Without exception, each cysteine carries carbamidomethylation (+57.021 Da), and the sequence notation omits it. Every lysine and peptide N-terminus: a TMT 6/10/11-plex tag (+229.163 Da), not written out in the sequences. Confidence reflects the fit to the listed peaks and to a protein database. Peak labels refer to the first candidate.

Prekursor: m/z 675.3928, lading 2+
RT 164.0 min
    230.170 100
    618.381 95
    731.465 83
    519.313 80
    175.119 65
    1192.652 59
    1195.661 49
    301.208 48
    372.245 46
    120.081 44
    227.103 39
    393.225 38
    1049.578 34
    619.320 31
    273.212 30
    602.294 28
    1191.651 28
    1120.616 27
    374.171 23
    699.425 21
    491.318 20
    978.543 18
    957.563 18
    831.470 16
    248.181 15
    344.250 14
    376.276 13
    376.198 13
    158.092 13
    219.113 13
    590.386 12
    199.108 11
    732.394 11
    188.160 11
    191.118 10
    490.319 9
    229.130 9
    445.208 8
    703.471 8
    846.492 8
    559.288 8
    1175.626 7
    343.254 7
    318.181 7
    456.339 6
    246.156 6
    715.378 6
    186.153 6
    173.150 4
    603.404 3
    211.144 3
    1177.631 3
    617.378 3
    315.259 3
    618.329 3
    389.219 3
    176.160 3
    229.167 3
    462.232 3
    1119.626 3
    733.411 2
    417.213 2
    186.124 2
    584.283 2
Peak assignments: 175.119 y1 | 246.156 y2 | 393.225 y3 | 619.320 y5 | 831.470 y7 | 978.543 y8 | 1049.578 y9 | 301.208 b1 | 372.245 b2 | 519.313 b3 | 618.381 b4 | 731.465 b5 | 957.563 b7 | 158.092 y1-NH3 | 229.130 y2-NH3 | 376.198 y3-NH3 | 602.294 y5-NH3 | 715.378 y6-NH3 | 273.212 a1 | 344.250 a2 | 491.318 a3 | 590.386 a4 | 703.471 a5 | 191.118 int. AF-CO | 199.108 int. PE-CO | 211.144 int. LP | 219.113 int. AF | 227.103 int. PE | 318.181 int. AFV | 374.171 int. PEF | 445.208 int. PEFA | 120.081 imm(F) | 230.170 tag ion
Sequence: AAFVLPEFAR
Reliability: 99%
Formula: C62[13C]4H101N14[15N]O15 | Error: +0.3 ppm | Cleavages seen: 8 of 9 | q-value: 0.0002 | From protein: Spermidine synthase (SRM, P19623) | Position in protein: 286-295 | Order taken from the database: P6-E7

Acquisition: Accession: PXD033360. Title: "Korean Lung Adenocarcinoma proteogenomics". Origin (species): Homo sapiens. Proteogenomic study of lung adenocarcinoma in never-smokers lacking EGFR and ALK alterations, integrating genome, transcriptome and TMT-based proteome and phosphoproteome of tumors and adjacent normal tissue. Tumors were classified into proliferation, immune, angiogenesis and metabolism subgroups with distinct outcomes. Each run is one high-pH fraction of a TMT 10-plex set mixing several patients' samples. Conditions of this sample: material: lung tissue; clinical group: never-smoker lung adenocarcinoma without EGFR or ALK alteration; extract: tryptic peptides, high-pH reversed-phase fraction, global proteome; fraction: 19. Protease used: trypsin. The fragmentation method was HCD, and the measurements were made on Q Exactive.